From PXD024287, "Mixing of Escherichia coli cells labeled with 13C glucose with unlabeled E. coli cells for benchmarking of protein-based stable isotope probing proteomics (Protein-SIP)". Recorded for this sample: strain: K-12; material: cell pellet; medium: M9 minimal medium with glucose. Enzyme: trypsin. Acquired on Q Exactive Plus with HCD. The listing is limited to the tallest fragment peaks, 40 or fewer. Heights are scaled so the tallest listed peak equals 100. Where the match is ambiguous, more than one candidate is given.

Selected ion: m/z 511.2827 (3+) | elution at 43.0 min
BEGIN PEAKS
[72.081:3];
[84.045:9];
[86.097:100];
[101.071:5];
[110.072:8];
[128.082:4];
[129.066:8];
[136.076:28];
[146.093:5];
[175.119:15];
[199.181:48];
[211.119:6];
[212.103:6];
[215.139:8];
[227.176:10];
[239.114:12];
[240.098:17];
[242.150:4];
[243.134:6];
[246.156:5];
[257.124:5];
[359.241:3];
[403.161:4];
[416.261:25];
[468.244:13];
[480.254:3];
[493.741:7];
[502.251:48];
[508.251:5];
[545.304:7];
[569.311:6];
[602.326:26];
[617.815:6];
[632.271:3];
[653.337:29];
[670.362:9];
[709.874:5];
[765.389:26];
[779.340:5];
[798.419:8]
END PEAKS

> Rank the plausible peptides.
IIAGLEHQTSGHIR (99%)

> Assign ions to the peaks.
[(84.045, "imm E-H2O"), (86.097, "imm L/I"), (101.071, "imm Q"), (110.072, "imm H"), (129.066, "int. AG"), (175.119, "y1"), (199.181, "a2"), (215.139, "int. LE-CO"), (227.176, "b2"), (242.150, "int. IAG"), (243.134, "int. LE"), (468.244, "y8++"), (508.251, "int. LEHQ"), (569.311, "y5"), (617.815, "y11++"), (653.337, "y12++"), (670.362, "y6"), (709.874, "y13++"), (798.419, "y7")]
Likely interfering peptide: QQYGEGLAR, 2+, precursor 511.26. Ions: y2 246.156, b2 257.124, y3 359.241, y4 416.261, y5 545.304, y6 602.326, y7 765.389